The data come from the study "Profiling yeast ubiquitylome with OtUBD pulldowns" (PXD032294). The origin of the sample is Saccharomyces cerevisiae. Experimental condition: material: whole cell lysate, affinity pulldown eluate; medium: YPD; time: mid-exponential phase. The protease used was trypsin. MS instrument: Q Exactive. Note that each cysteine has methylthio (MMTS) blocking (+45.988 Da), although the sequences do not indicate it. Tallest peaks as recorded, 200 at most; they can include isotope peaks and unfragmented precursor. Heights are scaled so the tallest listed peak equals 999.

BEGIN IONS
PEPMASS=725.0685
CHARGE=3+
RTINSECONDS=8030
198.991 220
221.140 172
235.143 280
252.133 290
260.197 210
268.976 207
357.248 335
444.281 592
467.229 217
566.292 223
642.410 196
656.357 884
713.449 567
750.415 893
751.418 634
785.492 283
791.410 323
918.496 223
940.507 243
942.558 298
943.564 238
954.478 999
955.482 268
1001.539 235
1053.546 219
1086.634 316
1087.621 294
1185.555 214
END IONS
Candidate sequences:
1. AKQGELLEAFGSGTAAVVSPIK [0.90]
Modifications: none; Theoretical neutral mass: 2172.1790 Da; Mass error: +2.1 ppm; Explained intensity: 27%; Backbone bonds with an ion: 7 of 21; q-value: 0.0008; Protein match: Branched-chain-amino-acid aminotransferase, mitochondrial (BAT1, P38891); Protein positions: 321-342; Protein's organism: Saccharomyces cerevisiae; Observed mass: 2172.184 Da
Annotation: 260.20 -> y2 | 357.25 -> y3 | 444.28 -> y4 | 642.41 -> y6 | 713.45 -> y7 | 940.51 -> b9 | 942.56 -> y10 | 943.56 -> y10 13C